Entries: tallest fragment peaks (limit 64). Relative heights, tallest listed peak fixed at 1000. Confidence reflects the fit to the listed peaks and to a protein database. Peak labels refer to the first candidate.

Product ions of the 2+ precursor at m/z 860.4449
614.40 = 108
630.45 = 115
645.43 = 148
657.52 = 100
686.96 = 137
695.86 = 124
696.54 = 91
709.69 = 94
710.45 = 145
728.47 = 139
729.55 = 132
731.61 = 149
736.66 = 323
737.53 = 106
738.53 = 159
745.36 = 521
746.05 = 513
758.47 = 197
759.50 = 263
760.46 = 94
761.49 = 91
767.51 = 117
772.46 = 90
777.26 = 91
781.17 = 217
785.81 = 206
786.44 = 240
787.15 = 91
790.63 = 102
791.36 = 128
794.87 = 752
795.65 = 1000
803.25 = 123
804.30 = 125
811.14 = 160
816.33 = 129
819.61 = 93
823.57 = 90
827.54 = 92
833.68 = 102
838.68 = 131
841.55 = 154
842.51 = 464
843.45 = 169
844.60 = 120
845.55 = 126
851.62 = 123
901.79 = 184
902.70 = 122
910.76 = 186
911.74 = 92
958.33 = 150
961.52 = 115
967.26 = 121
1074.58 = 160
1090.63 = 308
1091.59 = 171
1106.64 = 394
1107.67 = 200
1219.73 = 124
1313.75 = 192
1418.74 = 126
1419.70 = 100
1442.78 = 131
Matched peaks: y7 (630.45); y8 +E (759.50); y11 +PHI (1106.64); y12 +L (1219.73); y15 2+ +AQD (767.51); y16 2+ +S (811.14); b6 (614.40); b9 +PHI (961.52); b10 +E (1090.63); b14 (1418.74); b15 2+ +A (745.36); b16 2+ +V (794.87); precursor-H2O 2+ (851.62); y8 M+1 (760.46); b10 M+1 (1091.59); y11 M+1 (1107.67); b14 M+1 (1419.70)
Match: VSAQDLPHIEN(deam)GGVAVL
Estimated probability: 95%
Modified residues: deamidation on N11 | Formula: C75H122N20O26 | Calculated mass: 1718.8839 Da | Mass error: -5.0 ppm | Share of listed intensity explained: 32% | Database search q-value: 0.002 | Taxon: Homo sapiens

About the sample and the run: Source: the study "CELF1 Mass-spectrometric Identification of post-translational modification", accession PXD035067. Sample source (organism): Homo sapiens. Recorded for this sample: strain: MCF-10A; material: cells, GFP-CELF1 immunoprecipitate gel band; genotype: overexpression of GFP-tagged wild-type CELF1; extract: chymotrypsin digest. Digestion protease: chymotrypsin. MS2 spectra: CID, acquired on Orbitrap Fusion Lumos. Fragment masses are of low resolution, good to about 0.5 m/z.